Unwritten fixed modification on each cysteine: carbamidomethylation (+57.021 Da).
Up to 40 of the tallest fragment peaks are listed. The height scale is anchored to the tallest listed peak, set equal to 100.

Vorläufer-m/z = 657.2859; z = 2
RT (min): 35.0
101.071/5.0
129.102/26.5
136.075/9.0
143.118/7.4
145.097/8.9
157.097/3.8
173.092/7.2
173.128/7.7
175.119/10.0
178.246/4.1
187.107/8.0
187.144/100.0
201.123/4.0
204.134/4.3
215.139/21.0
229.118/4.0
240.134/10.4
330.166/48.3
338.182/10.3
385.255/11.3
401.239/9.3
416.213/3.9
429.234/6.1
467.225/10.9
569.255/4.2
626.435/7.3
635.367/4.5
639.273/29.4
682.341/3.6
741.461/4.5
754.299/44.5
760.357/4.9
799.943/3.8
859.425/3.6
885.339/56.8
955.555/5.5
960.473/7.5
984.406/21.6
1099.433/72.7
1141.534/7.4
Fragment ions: 175.119 [y1+ +R], 338.182 [y2+ +Y], 467.225 [y3+ +E], 639.273 [y5+ +GD], 754.299 [y6+ +N(deam)], 885.339 [y7+ +M], 984.406 [y8+ +V], 1099.433 [y9+ +D], 215.139 [b2+ +TI], 330.166 [b3+ +D], 429.234 [b4+ +V], 187.144 [a2+], 401.239 [a4+], 201.123 [ID-CO internal], 229.118 [ID internal], 136.075 [imm(Y)]
Putative peptide: TIDVMN(deam)GDEYR 0.99
Mods: deamidation on N6
Calculated monoisotopic mass: 1312.5605 Da
Precursor mass error: -2.5 ppm
Share of listed intensity explained: 73%
Cleavages seen: 8 of 10
Residues whose order the peaks leave open: T1-I2, G7-D8

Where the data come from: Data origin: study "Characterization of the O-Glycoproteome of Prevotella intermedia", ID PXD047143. In terms of species, the sample is from Prevotella intermedia ATCC 25611 = DSM 20706. Sample details: strain: ATCC 25611. Digest: trypsin. Acquisition was done on Orbitrap Fusion Lumos.